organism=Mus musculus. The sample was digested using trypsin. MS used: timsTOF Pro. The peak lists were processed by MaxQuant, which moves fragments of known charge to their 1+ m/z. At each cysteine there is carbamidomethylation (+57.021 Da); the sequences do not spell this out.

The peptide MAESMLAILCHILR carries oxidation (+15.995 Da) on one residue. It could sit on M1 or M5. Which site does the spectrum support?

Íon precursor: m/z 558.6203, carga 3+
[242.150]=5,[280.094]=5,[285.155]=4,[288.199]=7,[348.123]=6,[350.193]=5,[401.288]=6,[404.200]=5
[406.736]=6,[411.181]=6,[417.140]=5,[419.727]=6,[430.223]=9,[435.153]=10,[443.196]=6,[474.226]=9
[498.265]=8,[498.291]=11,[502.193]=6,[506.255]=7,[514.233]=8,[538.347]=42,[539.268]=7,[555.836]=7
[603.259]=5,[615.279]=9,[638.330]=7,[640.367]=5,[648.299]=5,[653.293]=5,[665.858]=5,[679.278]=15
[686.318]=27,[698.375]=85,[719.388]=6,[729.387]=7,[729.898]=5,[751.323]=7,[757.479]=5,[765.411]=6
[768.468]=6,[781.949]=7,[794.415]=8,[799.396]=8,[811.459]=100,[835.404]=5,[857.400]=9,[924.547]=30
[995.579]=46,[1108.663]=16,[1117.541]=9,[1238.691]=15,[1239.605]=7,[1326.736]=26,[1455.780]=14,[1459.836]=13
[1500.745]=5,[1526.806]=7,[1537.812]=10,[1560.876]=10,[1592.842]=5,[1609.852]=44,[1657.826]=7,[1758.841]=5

The observation of b4 at 435.153, y11 at 1326.736 and y12 at 1455.780 is consistent with M1 and inconsistent with M5. The position is M1, as in M(+15.99)AESMLAILCHILR.

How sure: secure
Annotation: 288.199 -> y2 | 401.288 -> y3 | 538.347 -> y4 | 698.375 -> y5 | 811.459 -> y6 | 924.547 -> y7 | 995.579 -> y8 | 498.291 -> y8(2+) | 1108.663 -> y9 | 1326.736 -> y11 | 1455.780 -> y12 | 1526.806 -> y13 | 348.123 -> b3 | 435.153 -> b4 | 679.278 -> b6 | 719.388 -> y12-H2O(2+) | 417.140 -> b4-H2O | 502.193 -> b5-CH4SO | 615.279 -> b6-CH4SO | 686.318 -> b7-CH4SO | 799.396 -> b8-CH4SO | 411.181 -> LCH internal